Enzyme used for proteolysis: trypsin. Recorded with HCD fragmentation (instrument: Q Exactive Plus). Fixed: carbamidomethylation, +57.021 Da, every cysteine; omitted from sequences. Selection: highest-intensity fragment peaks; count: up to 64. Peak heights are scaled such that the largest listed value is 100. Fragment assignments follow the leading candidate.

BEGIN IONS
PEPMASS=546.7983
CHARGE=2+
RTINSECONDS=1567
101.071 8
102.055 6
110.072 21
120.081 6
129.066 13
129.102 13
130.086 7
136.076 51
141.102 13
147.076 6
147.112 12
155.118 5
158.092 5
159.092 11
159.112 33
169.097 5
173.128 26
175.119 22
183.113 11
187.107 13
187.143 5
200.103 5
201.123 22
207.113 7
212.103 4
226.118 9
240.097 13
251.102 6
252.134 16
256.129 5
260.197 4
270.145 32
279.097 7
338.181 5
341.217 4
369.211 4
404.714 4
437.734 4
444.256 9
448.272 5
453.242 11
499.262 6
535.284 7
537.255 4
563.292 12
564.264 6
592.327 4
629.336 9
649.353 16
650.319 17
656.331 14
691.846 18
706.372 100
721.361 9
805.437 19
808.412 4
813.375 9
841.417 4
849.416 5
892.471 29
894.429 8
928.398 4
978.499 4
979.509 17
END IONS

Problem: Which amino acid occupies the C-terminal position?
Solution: K, lysine.

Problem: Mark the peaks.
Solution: 147.112 (y1); 260.197 (y2); 448.272 (y4); 592.327 (y6); 649.353 (y7); 706.372 (y8); 805.437 (y9); 892.471 (y10); 979.509 (y11); 201.123 (b2); 129.102 (y1-H2O); 130.086 (y1-NH3); 437.734 (y10-H2O++); 183.113 (b2-H2O); 270.145 (b3-H2O); 369.211 (b4-H2O); 173.128 (a2)

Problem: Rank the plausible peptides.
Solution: LSSVGGGSSTIK
Assignment confidence: 0.99
Competing matches: n/a

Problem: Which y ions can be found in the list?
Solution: y1, y2, y4, y6, y7, y8, y9, y10 and y11.

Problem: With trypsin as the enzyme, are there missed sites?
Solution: No missed cleavages.